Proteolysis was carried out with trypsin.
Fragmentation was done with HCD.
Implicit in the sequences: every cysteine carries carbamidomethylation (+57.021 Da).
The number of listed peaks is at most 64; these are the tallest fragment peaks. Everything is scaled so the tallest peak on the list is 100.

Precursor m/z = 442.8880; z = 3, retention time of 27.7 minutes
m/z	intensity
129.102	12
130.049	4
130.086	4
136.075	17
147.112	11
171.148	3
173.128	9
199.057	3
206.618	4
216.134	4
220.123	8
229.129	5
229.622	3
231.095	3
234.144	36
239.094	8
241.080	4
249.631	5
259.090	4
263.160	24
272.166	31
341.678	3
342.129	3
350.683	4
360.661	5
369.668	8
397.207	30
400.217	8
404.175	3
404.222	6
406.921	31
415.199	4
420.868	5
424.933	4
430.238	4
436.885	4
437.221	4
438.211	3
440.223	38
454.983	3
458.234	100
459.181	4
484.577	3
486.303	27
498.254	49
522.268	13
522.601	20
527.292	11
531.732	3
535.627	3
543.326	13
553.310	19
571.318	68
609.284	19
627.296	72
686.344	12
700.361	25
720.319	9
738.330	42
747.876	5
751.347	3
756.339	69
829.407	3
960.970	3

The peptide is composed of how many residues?
Residue count: 11.

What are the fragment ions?
y1 147.112
y2 234.144
y3 397.207
y4 498.254
y4++ 249.631
y5 627.296
y6 756.339
b4 458.234
b4++ 229.622
b5 571.318
b6 700.361
b6++ 350.683
b7 829.407
y1-H2O 129.102
y1-NH3 130.086
y2-H2O 216.134
y5-H2O 609.284
y6-H2O 738.330
y6-H2O++ 369.668
b4-H2O 440.223
b5-H2O 553.310
b6-H2O++ 341.678
a4 430.238
a5 543.326
precursor-H2O+++ 436.885
internal ET 231.095
internal EE-H2O 241.080
internal EE 259.090
immonium Y 136.075
precursor-H2O+++ iso1 437.221

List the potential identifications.
ERATIEETYSK
P(correct): 0.99

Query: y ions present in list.
y1, y2, y3, y4, y5 and y6.

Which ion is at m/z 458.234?
The signal at m/z 458.234 corresponds to b4, namely the first 4 residues (ERAT), charge 1+.